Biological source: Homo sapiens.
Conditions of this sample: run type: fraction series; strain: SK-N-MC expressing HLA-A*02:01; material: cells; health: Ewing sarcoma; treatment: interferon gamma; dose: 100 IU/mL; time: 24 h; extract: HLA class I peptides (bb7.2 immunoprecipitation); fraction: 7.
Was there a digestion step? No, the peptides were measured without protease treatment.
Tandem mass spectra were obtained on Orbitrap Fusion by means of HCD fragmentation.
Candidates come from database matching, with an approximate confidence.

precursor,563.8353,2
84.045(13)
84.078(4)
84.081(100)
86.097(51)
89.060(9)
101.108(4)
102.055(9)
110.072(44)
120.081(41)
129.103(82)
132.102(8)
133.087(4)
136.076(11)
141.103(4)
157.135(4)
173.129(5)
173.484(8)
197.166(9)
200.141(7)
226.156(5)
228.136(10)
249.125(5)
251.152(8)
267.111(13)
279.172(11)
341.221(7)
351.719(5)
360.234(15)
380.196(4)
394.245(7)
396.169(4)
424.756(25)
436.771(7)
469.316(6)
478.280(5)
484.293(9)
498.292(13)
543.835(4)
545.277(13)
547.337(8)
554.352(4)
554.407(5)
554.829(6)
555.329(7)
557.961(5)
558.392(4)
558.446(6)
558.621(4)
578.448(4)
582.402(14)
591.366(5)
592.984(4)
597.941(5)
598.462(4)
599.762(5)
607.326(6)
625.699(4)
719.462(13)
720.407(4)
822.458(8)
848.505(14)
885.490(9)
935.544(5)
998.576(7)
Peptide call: KLNLLHEFL
Match probability: 99%
PTMs: none
Molecular formula: C54H87N13O13
Monoisotopic mass: 1125.6546 Da
Bonds covered: 7 of 8
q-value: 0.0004
Protein match: DNA (cytosine-5)-methyltransferase 1 (DNMT1, P26358)
Residues: 45-53
Taxon: Homo sapiens
Measured neutral mass: 1125.656 Da
Interpreted peaks:
84.045  imm E-H2O
84.081  imm K-NH3
86.097  imm L/I
101.108  a1
102.055  imm E
110.072  imm H
120.081  imm F
132.102  y1
200.141  internal LN-CO
226.156  b4-H2O++
228.136  internal LN
251.152  internal LH
267.111  internal HE
279.172  y2
341.221  internal LNL
351.719  b6-NH3++
360.234  b6++
380.196  internal LHE
424.756  b7++
469.316  b4
478.280  internal NLLH
498.292  b8++
545.277  y4
554.407  a5
554.829  precursor-H2O++
555.329  precursor-NH3++
582.402  b5
719.462  b6
848.505  b7
885.490  y7
998.576  y8